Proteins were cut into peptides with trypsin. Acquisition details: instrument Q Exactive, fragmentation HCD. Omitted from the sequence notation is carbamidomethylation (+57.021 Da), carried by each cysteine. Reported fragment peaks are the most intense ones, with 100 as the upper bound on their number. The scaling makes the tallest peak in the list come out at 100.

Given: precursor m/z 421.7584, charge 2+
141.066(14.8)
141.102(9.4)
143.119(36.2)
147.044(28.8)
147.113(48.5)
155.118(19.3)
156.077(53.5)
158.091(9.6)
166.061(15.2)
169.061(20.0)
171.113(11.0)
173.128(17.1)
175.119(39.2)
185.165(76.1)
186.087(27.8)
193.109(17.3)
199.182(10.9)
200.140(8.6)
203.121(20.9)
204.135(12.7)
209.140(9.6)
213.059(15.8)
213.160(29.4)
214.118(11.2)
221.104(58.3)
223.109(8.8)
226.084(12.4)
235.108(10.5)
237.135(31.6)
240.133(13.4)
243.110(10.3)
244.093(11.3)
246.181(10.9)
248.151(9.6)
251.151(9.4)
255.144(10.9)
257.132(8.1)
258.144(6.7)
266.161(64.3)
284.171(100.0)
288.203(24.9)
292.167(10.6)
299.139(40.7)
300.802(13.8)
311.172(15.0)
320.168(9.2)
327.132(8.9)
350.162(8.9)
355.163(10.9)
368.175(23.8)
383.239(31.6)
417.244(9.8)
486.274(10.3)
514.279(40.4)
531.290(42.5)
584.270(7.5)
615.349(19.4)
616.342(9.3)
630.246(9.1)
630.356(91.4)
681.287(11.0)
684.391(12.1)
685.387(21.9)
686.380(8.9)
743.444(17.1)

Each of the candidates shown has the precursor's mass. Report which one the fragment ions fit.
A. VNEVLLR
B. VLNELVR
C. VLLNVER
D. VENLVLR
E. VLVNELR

(E)

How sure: almost certain, 99%
Fragment ions: y1 at 175.119, y2 at 288.203, y3 at 417.244, y4 at 531.290, y5 at 630.356, y6 at 743.444, b2 at 213.160, y1-NH3 at 158.091, a2 at 185.165
Likely interfering peptide: YYKENLGQGIMVHK (4+, m/z 420.72): y1 at 147.113, y2 at 284.171, b2 at 327.132, y3 at 383.239, y4 at 514.279, b4 at 584.270, y6 at 684.391